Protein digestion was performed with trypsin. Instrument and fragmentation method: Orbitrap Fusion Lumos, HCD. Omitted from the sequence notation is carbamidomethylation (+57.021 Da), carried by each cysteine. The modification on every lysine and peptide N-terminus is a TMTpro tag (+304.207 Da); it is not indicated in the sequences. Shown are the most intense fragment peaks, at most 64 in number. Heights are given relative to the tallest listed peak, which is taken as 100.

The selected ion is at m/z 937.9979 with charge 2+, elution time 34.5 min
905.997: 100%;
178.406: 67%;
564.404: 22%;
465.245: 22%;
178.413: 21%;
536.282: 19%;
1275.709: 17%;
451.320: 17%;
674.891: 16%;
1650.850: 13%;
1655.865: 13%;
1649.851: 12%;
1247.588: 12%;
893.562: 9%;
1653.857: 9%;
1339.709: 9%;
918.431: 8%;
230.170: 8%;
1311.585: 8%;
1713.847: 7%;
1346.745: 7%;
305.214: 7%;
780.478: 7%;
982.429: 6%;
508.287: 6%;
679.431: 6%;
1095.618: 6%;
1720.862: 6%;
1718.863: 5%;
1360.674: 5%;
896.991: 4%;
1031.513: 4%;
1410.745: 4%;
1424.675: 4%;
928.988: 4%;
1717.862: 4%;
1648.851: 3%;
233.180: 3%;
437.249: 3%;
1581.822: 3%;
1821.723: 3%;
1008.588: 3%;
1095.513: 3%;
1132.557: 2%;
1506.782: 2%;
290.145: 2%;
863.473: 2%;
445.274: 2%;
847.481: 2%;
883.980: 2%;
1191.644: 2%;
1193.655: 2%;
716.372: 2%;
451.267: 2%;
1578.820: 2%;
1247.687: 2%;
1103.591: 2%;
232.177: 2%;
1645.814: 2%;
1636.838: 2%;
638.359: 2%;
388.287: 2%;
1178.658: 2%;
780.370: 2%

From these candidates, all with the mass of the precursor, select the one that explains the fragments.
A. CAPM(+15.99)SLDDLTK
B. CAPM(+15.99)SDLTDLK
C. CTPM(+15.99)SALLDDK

B

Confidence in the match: confident, 99%
Marked peaks: 305.21 [intact tag], 437.25 [a1], 451.32 [y1], 465.25 [b1], 508.29 [a2], 536.28 [b2], 564.40 [y2], 679.43 [y3], 716.37 [b4-CH4SO], 780.37 [b4], 780.48 [y4], 893.56 [y5], 906.00 [prec-CH4SO++], 918.43 [b6-CH4SO], 928.99 [prec-H2O++], 982.43 [b6], 1008.59 [y6], 1031.51 [b7-CH4SO], 1095.51 [b7], 1095.62 [y7], 1132.56 [b8-CH4SO], 1178.66 [y8-CH4SO], 1247.59 [b9-CH4SO], 1275.71 [y9-CH4SO], 1311.59 [b9], 1339.71 [y9], 1346.75 [y10-CH4SO], 1360.67 [b10-CH4SO], 1410.75 [y10], 1424.68 [b10]